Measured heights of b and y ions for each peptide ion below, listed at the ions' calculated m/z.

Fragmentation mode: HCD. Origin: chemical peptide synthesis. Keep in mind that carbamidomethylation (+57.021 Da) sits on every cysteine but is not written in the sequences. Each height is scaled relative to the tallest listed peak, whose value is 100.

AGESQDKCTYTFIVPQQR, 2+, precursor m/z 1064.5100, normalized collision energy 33
mz:129.066 ab:1 (b2)
mz:175.119 ab:6 (y1)
mz:258.108 ab:4 (b3)
mz:303.178 ab:3 (y2)
mz:345.140 ab:5 (b4)
mz:431.236 ab:1 (y3)
mz:473.199 ab:3 (b5)
mz:528.289 ab:100 (y4)
mz:588.226 ab:8 (b6)
mz:627.357 ab:28 (y5)
mz:716.321 ab:5 (b7)
mz:740.441 ab:12 (y6)
mz:770.901 ab:5 (y12^2)
mz:828.414 ab:3 (y13^2)
mz:876.352 ab:9 (b8)
mz:887.510 ab:15 (y7)
mz:935.959 ab:6 (y15^2)
mz:977.399 ab:3 (b9)
mz:988.557 ab:21 (y8)
mz:1000.481 ab:3 (y16^2)
mz:1140.463 ab:5 (b10)
mz:1151.621 ab:16 (y9)
mz:1241.510 ab:2 (b11)
mz:1252.668 ab:20 (y10)
mz:1388.579 ab:1 (b12)
mz:1412.699 ab:23 (y11)
mz:1501.663 ab:3 (b13)
mz:1540.794 ab:5 (y12)
mz:1600.731 ab:5 (b14)
mz:1655.821 ab:3 (y13)

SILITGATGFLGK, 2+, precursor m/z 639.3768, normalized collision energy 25
mz:147.113 ab:1 (y1)
mz:201.123 ab:48 (b2)
mz:204.134 ab:8 (y2)
mz:314.207 ab:76 (b3)
mz:317.218 ab:5 (y3)
mz:426.235 ab:4 (y9^2)
mz:427.292 ab:16 (b4)
mz:464.287 ab:2 (y4)
mz:482.777 ab:3 (y10^2)
mz:521.308 ab:7 (y5)
mz:528.339 ab:9 (b5)
mz:539.319 ab:9 (y11^2)
mz:585.361 ab:1 (b6)
mz:595.861 ab:1 (y12^2)
mz:622.356 ab:9 (y6)
mz:656.398 ab:1 (b7)
mz:693.393 ab:8 (y7)
mz:750.414 ab:48 (y8)
mz:757.445 ab:1 (b8)
mz:814.467 ab:1 (b9)
mz:851.462 ab:100 (y9)
mz:961.535 ab:1 (b10)
mz:964.546 ab:38 (y10)
mz:1074.619 ab:1 (b11)
mz:1077.630 ab:25 (y11)
mz:1131.641 ab:1 (b12)

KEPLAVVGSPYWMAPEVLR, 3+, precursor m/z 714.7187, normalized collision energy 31
mz:175.119 ab:19 (y1)
mz:258.145 ab:5 (b2)
mz:288.203 ab:4 (y2)
mz:307.187 ab:24 (y5^2)
mz:342.706 ab:3 (y6^2)
mz:355.198 ab:3 (b3)
mz:369.231 ab:4 (b7^2)
mz:387.271 ab:9 (y3)
mz:397.742 ab:2 (b8^2)
mz:441.258 ab:1 (b9^2)
mz:489.785 ab:2 (b10^2)
mz:501.265 ab:3 (y8^2)
mz:516.314 ab:7 (y4)
mz:539.319 ab:8 (b5)
mz:571.316 ab:2 (b11^2)
mz:613.367 ab:100 (y5)
mz:631.324 ab:6 (y10^2)
mz:638.387 ab:17 (b6)
mz:664.356 ab:5 (b12^2)
mz:684.404 ab:87 (y6)
mz:737.456 ab:7 (b7)
mz:794.477 ab:5 (b8)
mz:815.444 ab:75 (y7)
mz:881.509 ab:20 (b9)
mz:1001.524 ab:41 (y8)
mz:1141.625 ab:26 (b11)
mz:1164.587 ab:9 (y9)
mz:1261.640 ab:9 (y10)
mz:1327.704 ab:5 (b12)
mz:1405.693 ab:2 (y12)

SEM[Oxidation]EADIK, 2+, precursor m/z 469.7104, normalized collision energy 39
mz:147.113 ab:100 (y1)
mz:217.082 ab:37 (b2)
mz:260.197 ab:89 (y2)
mz:375.224 ab:6 (y3)
mz:446.261 ab:20 (y4)
mz:575.304 ab:16 (y5)
mz:722.339 ab:7 (y6)

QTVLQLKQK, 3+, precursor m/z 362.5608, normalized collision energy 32
mz:138.089 ab:2 (y2^2)
mz:147.113 ab:36 (y1)
mz:202.137 ab:1 (y3^2)
mz:230.114 ab:7 (b2)
mz:258.679 ab:10 (y4^2)
mz:275.171 ab:79 (y2)
mz:322.708 ab:17 (y5^2)
mz:329.182 ab:5 (b3)
mz:379.250 ab:93 (y6^2)
mz:403.266 ab:73 (y3)
mz:406.255 ab:5 (b7^2)
mz:428.784 ab:17 (y7^2)
mz:470.285 ab:7 (b8^2)
mz:516.350 ab:100 (y4)
mz:644.409 ab:46 (y5)
mz:757.493 ab:29 (y6)

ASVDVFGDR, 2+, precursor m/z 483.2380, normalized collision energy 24
mz:159.076 ab:20 (b2)
mz:175.119 ab:18 (y1)
mz:258.145 ab:3 (b3)
mz:290.146 ab:2 (y2)
mz:297.156 ab:2 (y5^2)
mz:347.167 ab:22 (y3)
mz:373.172 ab:19 (b4)
mz:404.203 ab:15 (y7^2)
mz:447.719 ab:4 (y8^2)
mz:472.240 ab:9 (b5)
mz:494.236 ab:71 (y4)
mz:593.304 ab:36 (y5)
mz:619.309 ab:1 (b6)
mz:708.331 ab:100 (y6)
mz:807.400 ab:32 (y7)
mz:894.432 ab:6 (y8)